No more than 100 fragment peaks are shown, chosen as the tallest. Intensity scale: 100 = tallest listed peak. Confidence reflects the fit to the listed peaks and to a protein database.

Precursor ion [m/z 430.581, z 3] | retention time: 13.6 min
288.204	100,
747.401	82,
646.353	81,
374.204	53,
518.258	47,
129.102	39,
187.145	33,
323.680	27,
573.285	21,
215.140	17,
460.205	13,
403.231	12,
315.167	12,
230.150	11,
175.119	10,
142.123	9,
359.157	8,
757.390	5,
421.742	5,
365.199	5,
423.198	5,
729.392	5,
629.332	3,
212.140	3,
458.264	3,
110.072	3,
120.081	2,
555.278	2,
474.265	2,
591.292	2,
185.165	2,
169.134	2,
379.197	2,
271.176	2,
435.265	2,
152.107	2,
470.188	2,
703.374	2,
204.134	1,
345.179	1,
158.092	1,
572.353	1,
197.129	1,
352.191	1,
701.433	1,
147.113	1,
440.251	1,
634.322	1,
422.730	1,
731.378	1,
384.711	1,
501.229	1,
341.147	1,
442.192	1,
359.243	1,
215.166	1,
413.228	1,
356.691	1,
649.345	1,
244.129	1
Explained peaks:
| m/z | ion |
|---|---|
| 175.119 | y1 +R |
| 288.204 | y2 +I |
| 403.231 | y3 +D |
| 518.258 | y4 +D |
| 646.353 | y5 +K |
| 323.680 | y5²⁺ |
| 747.401 | y6 +T |
| 374.204 | y6²⁺ |
| 158.092 | y1-NH3 |
| 271.176 | y2-NH3 |
| 501.229 | y4-NH3 |
| 629.332 | y5-NH3 |
| 315.167 | y5-NH3²⁺ |
| 729.392 | y6-H2O |
| 365.199 | y6-H2O²⁺ |
| 421.742 | y7-H2O²⁺ |
| 187.145 | int(IT-CO) |
| 197.129 | int(IT-H2O) |
| 212.140 | int(TK-H2O) |
| 215.140 | int(IT) |
| 230.150 | int(TK) |
| 244.129 | int(KD) |
| 345.179 | int(TKD) |
| 359.157 | int(KDD) |
| 458.264 | int(ITKD) |
| 460.205 | int(TKDD) |
First choice: VKMAITKDDIR 98%
Elemental formula: C55H100N16O17S
Monoisotopic mass: 1288.7173 Da
Bonds covered: 6 of 10
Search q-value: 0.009
Neutral mass: 1288.721 Da
Order not fixed by the main ion series: V1-I5
Likely interfering peptide: HGIDPAKVDAIR (3+, m/z 431.24): y3 359.243, b4 423.198, y4 474.265, b6 591.292, y6 701.433

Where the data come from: The study's record names Nitratidesulfovibrio vulgaris str. Hildenborough and Methanococcus maripaludis S2. Sample conditions: treatment: monoculture; material: whole cells; medium: CCMA medium, anaerobic, 37 °C; time: stationary phase. Enzymatic digestion was performed using trypsin. The fragmentation method was HCD, and the measurements were made on Orbitrap Exploris 480.